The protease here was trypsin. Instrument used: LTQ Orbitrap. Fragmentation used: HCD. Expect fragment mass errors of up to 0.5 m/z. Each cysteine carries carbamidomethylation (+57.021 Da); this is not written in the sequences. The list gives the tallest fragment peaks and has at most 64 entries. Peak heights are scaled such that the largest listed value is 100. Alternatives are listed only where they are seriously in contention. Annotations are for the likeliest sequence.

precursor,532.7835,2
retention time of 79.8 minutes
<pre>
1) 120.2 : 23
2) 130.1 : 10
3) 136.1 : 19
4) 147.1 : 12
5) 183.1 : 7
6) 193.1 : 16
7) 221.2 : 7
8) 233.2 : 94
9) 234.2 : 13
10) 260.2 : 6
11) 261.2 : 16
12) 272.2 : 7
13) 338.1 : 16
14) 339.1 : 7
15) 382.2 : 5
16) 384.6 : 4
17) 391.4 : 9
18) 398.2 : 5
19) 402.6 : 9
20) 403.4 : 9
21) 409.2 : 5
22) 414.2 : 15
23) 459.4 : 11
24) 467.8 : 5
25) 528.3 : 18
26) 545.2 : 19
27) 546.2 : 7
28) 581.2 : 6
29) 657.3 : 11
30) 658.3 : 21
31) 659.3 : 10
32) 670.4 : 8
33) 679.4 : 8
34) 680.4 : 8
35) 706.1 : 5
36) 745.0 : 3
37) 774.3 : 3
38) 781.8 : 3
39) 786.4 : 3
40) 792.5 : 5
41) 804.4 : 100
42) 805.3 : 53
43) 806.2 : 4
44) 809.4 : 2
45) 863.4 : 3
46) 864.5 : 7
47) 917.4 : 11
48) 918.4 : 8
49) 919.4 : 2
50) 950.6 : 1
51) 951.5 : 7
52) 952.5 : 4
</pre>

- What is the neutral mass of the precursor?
  1063.552 Da, obtained as 2 × (m/z − 1.00728).

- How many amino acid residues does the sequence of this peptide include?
  Length: 8 residues.

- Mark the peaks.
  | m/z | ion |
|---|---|
| 147.1 | y1 +K |
| 260.2 | y2 +I |
| 391.4 | y3 +M |
| 528.3 | y4 +H |
| 657.3 | y5 +E |
| 804.4 | y6 +F |
| 917.4 | y7 +I |
| 459.4 | y7²⁺ |
| 261.2 | b2 +FI |
| 130.1 | y1-NH3 |
| 786.4 | y6-H2O |
| 233.2 | a2 |

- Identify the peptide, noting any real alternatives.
    FIFEHMIK - confident